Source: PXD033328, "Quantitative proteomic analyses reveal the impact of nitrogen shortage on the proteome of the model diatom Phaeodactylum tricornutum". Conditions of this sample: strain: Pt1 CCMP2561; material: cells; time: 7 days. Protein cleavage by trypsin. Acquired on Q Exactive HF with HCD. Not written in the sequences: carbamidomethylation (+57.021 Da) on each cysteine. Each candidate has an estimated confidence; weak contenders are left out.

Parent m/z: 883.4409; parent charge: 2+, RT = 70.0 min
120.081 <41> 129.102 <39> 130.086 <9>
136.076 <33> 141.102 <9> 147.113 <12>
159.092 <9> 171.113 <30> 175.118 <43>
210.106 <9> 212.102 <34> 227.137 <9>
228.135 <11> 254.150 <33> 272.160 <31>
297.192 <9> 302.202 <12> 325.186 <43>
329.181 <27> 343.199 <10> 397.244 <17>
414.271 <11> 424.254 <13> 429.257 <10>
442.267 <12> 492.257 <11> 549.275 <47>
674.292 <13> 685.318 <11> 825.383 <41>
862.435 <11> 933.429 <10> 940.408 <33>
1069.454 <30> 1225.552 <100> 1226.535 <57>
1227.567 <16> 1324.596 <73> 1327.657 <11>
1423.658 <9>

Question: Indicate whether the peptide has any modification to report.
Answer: No modification to report.

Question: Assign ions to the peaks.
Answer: 175.118 = y1, 492.257 = y4, 549.275 = y5, 825.383 = y7, 940.408 = y8, 1069.454 = y9, 1225.552 = y11, 1324.596 = y12, 1423.658 = y13, 171.113 = b2, 272.160 = b3, 343.199 = b4, 442.267 = b5, 254.150 = b3-H2O, 325.186 = b4-H2O, 424.254 = b5-H2O, 414.271 = a5, 212.102 = int. GPG, 329.181 = int. GTAV, 120.081 = F immonium, 136.076 = Y immonium

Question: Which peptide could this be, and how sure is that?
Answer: LGTAVVGVEDFEGPGYR
Confidence: 99%
Next best: none close